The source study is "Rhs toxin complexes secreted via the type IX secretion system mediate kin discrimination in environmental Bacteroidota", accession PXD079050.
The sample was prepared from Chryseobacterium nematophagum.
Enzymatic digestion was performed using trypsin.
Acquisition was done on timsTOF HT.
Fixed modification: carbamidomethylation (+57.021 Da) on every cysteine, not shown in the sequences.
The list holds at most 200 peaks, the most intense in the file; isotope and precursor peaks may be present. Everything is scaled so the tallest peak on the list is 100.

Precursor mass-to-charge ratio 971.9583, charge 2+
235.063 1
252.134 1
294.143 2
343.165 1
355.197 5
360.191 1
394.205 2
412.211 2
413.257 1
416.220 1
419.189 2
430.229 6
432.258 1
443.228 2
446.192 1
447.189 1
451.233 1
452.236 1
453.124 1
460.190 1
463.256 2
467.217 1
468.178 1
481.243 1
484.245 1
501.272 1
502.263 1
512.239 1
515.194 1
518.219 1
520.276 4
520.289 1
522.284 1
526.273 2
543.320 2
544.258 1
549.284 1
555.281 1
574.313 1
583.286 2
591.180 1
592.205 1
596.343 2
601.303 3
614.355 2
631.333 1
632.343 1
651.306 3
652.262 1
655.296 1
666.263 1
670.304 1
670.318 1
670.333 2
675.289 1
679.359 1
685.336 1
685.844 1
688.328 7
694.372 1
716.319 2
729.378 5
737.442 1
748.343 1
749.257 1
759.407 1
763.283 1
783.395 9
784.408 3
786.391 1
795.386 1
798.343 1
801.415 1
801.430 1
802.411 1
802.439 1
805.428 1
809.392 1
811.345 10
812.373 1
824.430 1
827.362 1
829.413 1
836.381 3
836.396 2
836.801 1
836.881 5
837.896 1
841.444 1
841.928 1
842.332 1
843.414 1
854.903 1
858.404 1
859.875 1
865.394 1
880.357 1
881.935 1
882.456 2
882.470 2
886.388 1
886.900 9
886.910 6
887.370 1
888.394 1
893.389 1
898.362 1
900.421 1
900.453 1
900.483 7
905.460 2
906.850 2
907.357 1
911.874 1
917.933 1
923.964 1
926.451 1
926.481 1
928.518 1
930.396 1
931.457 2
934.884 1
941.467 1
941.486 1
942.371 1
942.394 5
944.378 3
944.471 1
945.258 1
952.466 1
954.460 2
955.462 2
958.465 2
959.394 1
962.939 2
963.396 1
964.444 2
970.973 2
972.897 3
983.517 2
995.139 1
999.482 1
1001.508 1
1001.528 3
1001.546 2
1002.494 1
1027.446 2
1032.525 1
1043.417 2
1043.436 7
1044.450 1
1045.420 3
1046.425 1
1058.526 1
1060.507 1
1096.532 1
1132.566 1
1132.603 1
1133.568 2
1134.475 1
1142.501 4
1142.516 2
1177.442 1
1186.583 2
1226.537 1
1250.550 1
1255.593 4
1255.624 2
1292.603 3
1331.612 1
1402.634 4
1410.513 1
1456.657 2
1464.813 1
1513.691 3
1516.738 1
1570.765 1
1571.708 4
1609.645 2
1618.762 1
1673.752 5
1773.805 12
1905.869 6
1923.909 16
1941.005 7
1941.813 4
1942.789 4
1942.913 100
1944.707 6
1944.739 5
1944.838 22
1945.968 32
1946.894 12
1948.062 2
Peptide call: AVTTGGGGSIVTMCMGSGATK
Estimated confidence: firm
PTMs: only the fixed ones | Elemental formula: C77H135N23O29S3 | Precursor error: +3.2 ppm | Bond coverage: 13 of 20 | Protein match: Fibrobacter succinogenes major paralogous domain-containing protein (D1632_06880, A0A3M7LBJ6) | Residues: 423-443 | Protein's organism: Chryseobacterium nematophagum
Annotated peaks:
- prec+, 1942.913
- y8+, 811.345
- y19++, 886.900
- b10-H2O+, 783.395
- b11+, 900.483
- y10+, 1043.436
- b9+, 688.328
- b5+, 430.229
- y18++ 13C, 836.881
- y9+, 942.394
- b4-H2O+, 355.197
- y6+, 520.276
- y12+, 1255.593
- y11+, 1142.501
- y7+, 651.306
- y18++, 836.381
- y16+, 1513.691
- b12+, 1001.528
- b8+, 601.303
- b14+, 1292.603
- y5+, 463.256
- b12-H2O+, 983.517
- b7-H2O+, 526.273
- prec-H2O++, 962.939
- b11-H2O+, 882.470
- y15+, 1456.657
- b5-H2O+, 412.211
- b13+ 13C, 1133.568
- b8-H2O+, 583.286
- b9-H2O+, 670.318
- b13+, 1132.566
- y18-H2O++, 827.362
- b10+, 801.415
- y6-H2O+, 502.263
- y16-H2O++, 748.343